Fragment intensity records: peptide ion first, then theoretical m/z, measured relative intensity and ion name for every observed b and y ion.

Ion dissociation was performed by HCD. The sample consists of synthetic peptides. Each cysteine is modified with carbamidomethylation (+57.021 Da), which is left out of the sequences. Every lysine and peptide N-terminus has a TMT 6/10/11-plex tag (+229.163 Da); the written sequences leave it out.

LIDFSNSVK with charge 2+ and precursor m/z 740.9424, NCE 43
<pre>
{343.254, 100} b(1)
{376.276, 66} y(1)
{456.338, 23} b(2)
{475.344, 16} y(2)
{562.376, 14} y(3)
{571.365, 71} b(3)
{676.419, 8} y(4)
{718.434, 9} b(4)
{763.451, 9} y(5)
{805.466, 7} b(5)
{910.520, 10} y(6)
{919.509, 8} b(6)
{1006.541, 6} b(7)
{1025.547, 5} y(7)
{1138.631, 3} y(8)
</pre>

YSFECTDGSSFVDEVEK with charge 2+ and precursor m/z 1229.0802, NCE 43
<pre>
{376.276, 89} y(1)
{393.234, 99} b(1)
{480.266, 100} b(2)
{505.318, 54} y(2)
{604.387, 27} y(3)
{627.334, 35} b(3)
{733.429, 39} y(4)
{756.377, 52} b(4)
{848.456, 17} y(5)
{916.407, 17} b(5)
{947.525, 8} y(6)
{989.451, 7} y(15)²⁺
{1017.455, 5} b(6)
{1094.593, 4} y(7)
{1132.482, 27} b(7)
{1181.625, 4} y(8)
{1189.503, 6} b(8)
{1276.535, 7} b(9)
{1325.679, 6} y(10)
{1363.567, 5} b(10)
</pre>

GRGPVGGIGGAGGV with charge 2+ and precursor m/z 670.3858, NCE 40
<pre>
{118.086, 35} y(1)
{175.108, 35} y(2)
{232.129, 26} y(3)
{287.192, 5} b(1)
{303.166, 7} y(4)
{360.188, 4} y(5)
{405.743, 30} b(7)²⁺
{417.209, 7} y(6)
{443.293, 17} b(2)
{462.285, 15} b(8)²⁺
{490.796, 39} b(9)²⁺
{500.314, 6} b(3)
{519.306, 100} b(10)²⁺
{530.293, 2} y(7)
{554.825, 41} b(11)²⁺
{583.336, 46} b(12)²⁺
{587.315, 1} y(8)
{597.367, 2} b(4)
{611.846, 26} b(13)²⁺
{644.336, 2} y(9)
{696.435, 6} b(5)
{753.457, 5} b(6)
{810.478, 16} b(7)
{897.479, 2} y(12)
{923.562, 5} b(8)
{980.584, 7} b(9)
{1037.605, 13} b(10)
{1108.642, 3} b(11)
{1165.664, 6} b(12)
{1222.685, 2} b(13)
</pre>

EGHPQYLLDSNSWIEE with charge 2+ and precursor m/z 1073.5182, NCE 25
<pre>
{277.103, 5} y(2)
{359.213, 5} b(1)
{390.187, 7} y(3)
{416.234, 2} b(2)
{553.293, 72} b(3)
{576.266, 11} y(4)
{584.322, 11} b(8)²⁺
{641.835, 24} b(9)²⁺
{663.298, 4} y(5)
{685.351, 10} b(10)²⁺
{742.373, 26} b(11)²⁺
{778.405, 17} b(5)
{785.889, 100} b(12)²⁺
{864.373, 7} y(7)
{878.928, 67} b(13)²⁺
{935.470, 88} b(14)²⁺
{941.468, 17} b(6)
{999.992, 83} b(15)²⁺
{1054.552, 24} b(7)
{1092.484, 5} y(9)
{1167.636, 26} b(8)
{1205.568, 3} y(10)
{1282.663, 17} b(9)
{1369.695, 3} b(10)
{1483.738, 4} b(11)
{1593.743, 3} y(13)
</pre>

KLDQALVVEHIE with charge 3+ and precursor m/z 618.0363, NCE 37
<pre>
{148.060, 3} y(1)
{261.145, 6} y(2)
{294.218, 2} b(1)²⁺
{350.760, 1} b(2)²⁺
{398.203, 7} y(3)
{408.273, 31} b(3)²⁺
{472.302, 11} b(4)²⁺
{507.821, 48} b(5)²⁺
{527.246, 1} y(4)
{564.363, 100} b(6)²⁺
{587.428, 1} b(1)
{613.897, 95} b(7)²⁺
{663.431, 34} b(8)²⁺
{727.953, 28} b(9)²⁺
{815.539, 2} b(3)
{1014.635, 2} b(5)
{1127.719, 3} b(6)
{1226.787, 2} b(7)
{1454.898, 1} b(9)
</pre>

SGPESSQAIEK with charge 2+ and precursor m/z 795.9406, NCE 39
<pre>
{317.202, 60} b(1)
{374.224, 46} b(2)
{376.276, 100} y(1)
{471.276, 4} b(3)
{505.318, 70} y(2)
{600.319, 46} b(4)
{609.332, 3} y(9)²⁺
{618.402, 40} y(3)
{687.351, 25} b(5)
{689.440, 39} y(4)
{774.383, 21} b(6)
{817.498, 14} y(5)
{902.442, 33} b(7)
{904.530, 18} y(6)
{973.479, 49} b(8)
{991.562, 23} y(7)
{1086.563, 23} b(9)
{1120.605, 5} y(8)
{1215.605, 16} b(10)
{1217.657, 11} y(9)
{1274.679, 14} y(10)
</pre>

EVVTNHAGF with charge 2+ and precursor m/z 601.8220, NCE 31
<pre>
{166.086, 4} y(1)
{223.108, 2} y(2)
{294.145, 2} y(3)
{359.213, 3} b(1)
{431.204, 6} y(4)
{455.253, 80} b(6)²⁺
{458.281, 6} b(2)
{490.772, 44} b(7)²⁺
{519.282, 27} b(8)²⁺
{557.350, 10} b(3)
{646.294, 1} y(6)
{658.397, 15} b(4)
{772.440, 100} b(5)
{909.499, 5} b(6)
</pre>

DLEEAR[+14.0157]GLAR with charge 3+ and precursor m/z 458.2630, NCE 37
<pre>
{175.119, 36} y(1)
{246.156, 6} y(2)
{293.693, 1} y(5)²⁺
{329.211, 100} y(6)²⁺
{345.197, 25} b(1)
{359.240, 5} y(3)
{393.733, 16} y(7)²⁺
{416.262, 43} y(4)
{479.264, 4} b(6)²⁺
{507.775, 9} b(7)²⁺
{514.796, 39} y(9)²⁺
{564.317, 16} b(8)²⁺
{587.324, 40} b(3)
{599.835, 17} b(9)²⁺
{716.366, 35} b(4)
{787.404, 7} b(5)
</pre>

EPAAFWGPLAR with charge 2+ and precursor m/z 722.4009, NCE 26
<pre>
{175.119, 14} y(1)
{246.156, 2} y(2)
{359.213, 94} b(1)
{513.314, 6} y(5)
{527.303, 3} b(3)
{543.298, 7} y(10)²⁺
{598.340, 8} b(4)
{699.394, 7} y(6)
{745.408, 11} b(5)
{846.462, 6} y(7)
{917.499, 4} y(8)
{931.488, 10} b(6)
{988.509, 17} b(7)
{1085.589, 100} y(10)
{1198.646, 3} b(9)
{1269.683, 9} b(10)
</pre>

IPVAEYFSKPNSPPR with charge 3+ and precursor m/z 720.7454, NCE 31
<pre>
{175.119, 2} y(1)
{343.254, 44} b(1)
{369.224, 5} y(3)
{456.257, 2} y(4)
{512.809, 2} y(7)²⁺
{539.375, 2} b(3)
{556.325, 2} y(8)²⁺
{610.413, 1} b(4)
{629.859, 2} y(9)²⁺
{667.352, 11} y(6)
{711.391, 11} y(10)²⁺
{739.455, 6} b(5)
{747.442, 14} b(9)²⁺
{775.912, 2} y(11)²⁺
{811.430, 5} y(12)²⁺
{852.990, 2} b(11)²⁺
{860.965, 2} y(13)²⁺
{896.506, 7} b(12)²⁺
{902.518, 3} b(6)
{909.491, 100} y(14)²⁺
{993.559, 2} b(14)²⁺
{1024.610, 1} y(7)
{1111.642, 3} y(8)
{1258.711, 2} y(9)
{1421.774, 1} y(10)
</pre>

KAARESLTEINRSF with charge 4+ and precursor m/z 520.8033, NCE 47
<pre>
{166.086, 100} y(1)
{253.118, 34} y(2)
{294.218, 42} b(1)²⁺
{295.873, 30} b(4)³⁺
{329.736, 53} b(2)²⁺
{338.887, 19} b(5)³⁺
{365.255, 87} b(3)²⁺
{367.898, 26} b(6)³⁺
{405.592, 11} b(7)³⁺
{409.219, 25} y(3)
{439.275, 36} b(8)³⁺
{443.305, 8} b(4)²⁺
{482.289, 53} b(9)³⁺
{507.827, 9} b(5)²⁺
{523.262, 94} y(4)
{551.343, 23} b(6)²⁺
{557.998, 11} b(11)³⁺
{587.428, 11} b(1)
{607.885, 17} b(7)²⁺
{636.346, 87} y(5)
{658.409, 13} b(8)²⁺
{722.930, 43} b(9)²⁺
{747.389, 23} y(13)²⁺
{765.389, 34} y(6)
{866.437, 45} y(7)
{979.521, 9} y(8)
{1066.553, 13} y(9)
{1195.595, 6} y(10)
</pre>

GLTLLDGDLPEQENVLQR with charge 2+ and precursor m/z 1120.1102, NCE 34
<pre>
{175.119, 21} y(1)
{287.192, 16} b(1)
{303.178, 11} y(2)
{400.276, 26} b(2)
{416.262, 11} y(3)
{501.323, 42} b(3)
{515.330, 5} y(4)
{614.407, 42} b(4)
{629.373, 21} y(5)
{727.492, 37} b(5)
{842.518, 100} b(6)
{886.474, 16} y(7)
{899.540, 5} b(7)
{1014.567, 89} b(8)
{1112.569, 53} y(9)
{1127.651, 47} b(9)
{1225.654, 79} y(10)
{1353.746, 5} b(11)
{1397.702, 74} y(12)
{1512.729, 21} y(13)
{1625.813, 11} y(14)
</pre>

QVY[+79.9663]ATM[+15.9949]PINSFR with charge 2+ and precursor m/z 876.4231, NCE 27
<pre>
{175.119, 47} y(1)
{322.187, 14} y(2)
{358.229, 100} b(1)
{409.219, 19} y(3)
{457.297, 56} b(2)
{523.262, 35} y(4)
{700.327, 14} b(3)
{733.399, 95} y(6)
{771.364, 16} b(4)
{872.412, 20} b(5)
{880.435, 12} y(7)
{981.482, 9} y(8)
{1019.447, 52} b(6)
{1052.519, 9} y(9)
{1229.584, 21} b(8)
{1295.549, 19} y(10)
{1394.617, 36} y(11)
</pre>

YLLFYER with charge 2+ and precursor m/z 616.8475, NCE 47
<pre>
{175.119, 86} y(1)
{304.162, 9} y(2)
{393.234, 85} b(1)
{467.225, 10} y(3)
{506.318, 100} b(2)
{614.293, 7} y(4)
{619.402, 72} b(3)
{727.377, 9} y(5)
{766.470, 14} b(4)
{840.461, 8} y(6)
{929.533, 3} b(5)
{1058.576, 2} b(6)
</pre>